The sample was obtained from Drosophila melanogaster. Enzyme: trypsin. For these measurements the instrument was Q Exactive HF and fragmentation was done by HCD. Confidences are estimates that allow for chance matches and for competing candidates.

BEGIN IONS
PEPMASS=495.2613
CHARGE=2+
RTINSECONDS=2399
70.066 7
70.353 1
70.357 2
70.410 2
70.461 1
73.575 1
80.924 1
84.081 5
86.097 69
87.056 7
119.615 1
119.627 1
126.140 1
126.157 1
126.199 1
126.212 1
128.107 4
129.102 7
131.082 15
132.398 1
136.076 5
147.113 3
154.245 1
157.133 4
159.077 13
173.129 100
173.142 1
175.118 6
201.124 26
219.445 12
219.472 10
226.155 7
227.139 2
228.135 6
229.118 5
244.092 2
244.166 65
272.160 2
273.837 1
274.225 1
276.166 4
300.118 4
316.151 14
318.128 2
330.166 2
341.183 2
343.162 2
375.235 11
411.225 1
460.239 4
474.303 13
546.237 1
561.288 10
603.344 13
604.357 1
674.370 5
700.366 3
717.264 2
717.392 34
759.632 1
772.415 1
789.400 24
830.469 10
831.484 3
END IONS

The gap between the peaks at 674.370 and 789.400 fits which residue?
The distance between the peaks is 115.030, which fits the residue mass of aspartate (D), 115.027.

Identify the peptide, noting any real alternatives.
1. SIDITTDPK	99%

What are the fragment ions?
70.066 imm P; 84.081 imm K-17; 86.097 imm L/I; 129.102 y1-18; 147.113 y1; 173.129 a2; 201.124 b2; 226.155 y2-18; 227.139 y2-17; 229.118 ID internal; 244.166 y2; 300.118 TTD-18 internal; 316.151 b3; 318.128 TTD internal; 330.166 DIT internal; 341.183 y3-18; 411.225 b4-18; 460.239 y4; 561.288 y5; 674.370 y6; 789.400 y7
Likely co-fragmented peptide: SAINEVVTR, charge 2, m/z 494.78; its peaks: 159.077 b2; 175.118 y1; 272.160 b3; 276.166 y2; 375.235 y3; 474.303 y4; 603.344 y5; 717.392 y6; 830.469 y7